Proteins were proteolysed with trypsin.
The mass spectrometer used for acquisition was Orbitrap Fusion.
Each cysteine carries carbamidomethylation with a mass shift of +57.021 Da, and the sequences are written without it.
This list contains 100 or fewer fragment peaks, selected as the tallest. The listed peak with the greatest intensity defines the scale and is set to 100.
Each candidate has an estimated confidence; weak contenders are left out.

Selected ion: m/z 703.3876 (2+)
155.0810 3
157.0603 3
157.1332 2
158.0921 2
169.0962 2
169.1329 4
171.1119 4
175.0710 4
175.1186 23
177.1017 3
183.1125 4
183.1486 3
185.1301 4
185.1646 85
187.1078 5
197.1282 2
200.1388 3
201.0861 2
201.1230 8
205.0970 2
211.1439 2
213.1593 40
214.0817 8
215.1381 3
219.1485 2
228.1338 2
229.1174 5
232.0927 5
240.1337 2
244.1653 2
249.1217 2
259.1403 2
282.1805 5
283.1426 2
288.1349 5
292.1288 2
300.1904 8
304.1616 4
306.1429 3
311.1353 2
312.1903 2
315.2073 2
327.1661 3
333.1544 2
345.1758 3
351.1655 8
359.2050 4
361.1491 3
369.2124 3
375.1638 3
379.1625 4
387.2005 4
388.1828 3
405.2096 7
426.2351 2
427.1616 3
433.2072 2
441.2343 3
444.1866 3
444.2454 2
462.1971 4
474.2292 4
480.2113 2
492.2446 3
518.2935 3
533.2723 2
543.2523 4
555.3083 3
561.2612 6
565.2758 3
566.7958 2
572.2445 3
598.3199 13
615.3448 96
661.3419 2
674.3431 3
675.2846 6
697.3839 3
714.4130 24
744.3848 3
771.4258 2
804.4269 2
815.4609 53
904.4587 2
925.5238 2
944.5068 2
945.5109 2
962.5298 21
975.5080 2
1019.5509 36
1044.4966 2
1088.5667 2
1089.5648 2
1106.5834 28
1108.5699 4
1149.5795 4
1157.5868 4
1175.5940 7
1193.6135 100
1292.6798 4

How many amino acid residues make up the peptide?
The peptide is 13 residues long.

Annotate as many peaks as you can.
y1 +R (175.1186); y2 +E (304.1616); y3 +T (405.2096); y4 +L (518.2935); y5 +P (615.3448); y6 +V (714.4130); y7 +T (815.4609); y8 +F (962.5298); y9 +G (1019.5509); y10 +S (1106.5834); y11 +S (1193.6135); y12 +V (1292.6798); b2 +LV (213.1593); b3 +S (300.1904); b5 +SG (444.2454); y1-NH3 (158.0921); y3-H2O (387.2005); y3-NH3 (388.1828); y5-NH3 (598.3199); y6-NH3 (697.3839); y8-NH3 (945.5109); y10-H2O (1088.5667); y10-NH3 (1089.5648); y11-H2O (1175.5940); b3-H2O (282.1805); b4-H2O (369.2124); b5-H2O (426.2351); b7-H2O (674.3431); a2 (185.1646); int SS-H2O (157.0603); int VS-H2O (169.0962); int VP-CO (169.1329); int SS (175.0710); int GF-CO (177.1017); int TV-H2O (183.1125); int PL-CO (183.1486); int VS (187.1078); int VP (197.1282); int TV (201.1230); int GF (205.0970); int PL (211.1439); int SSG-H2O (214.0817); int LT (215.1381); int SSG (232.0927); int FT (249.1217); int GFT-H2O (288.1349); int SGF (292.1288); int GFT (306.1429); int PLT (312.1903); int SSGF (379.1625); int PLTE (441.2343)

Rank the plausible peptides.
LVSSGFTVPLTER
Probability: 0.99

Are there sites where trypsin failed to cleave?
No, none.

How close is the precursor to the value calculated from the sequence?
The calculated m/z comes out at 703.3879, for an error of -0.4 ppm.

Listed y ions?
y1, y2, y3, y4, y5, y6, y7, y8, y9, y10, y11 and y12.

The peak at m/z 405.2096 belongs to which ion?
The peak at m/z 405.2096 is y3: the last 3 residues (TER), charge 1+.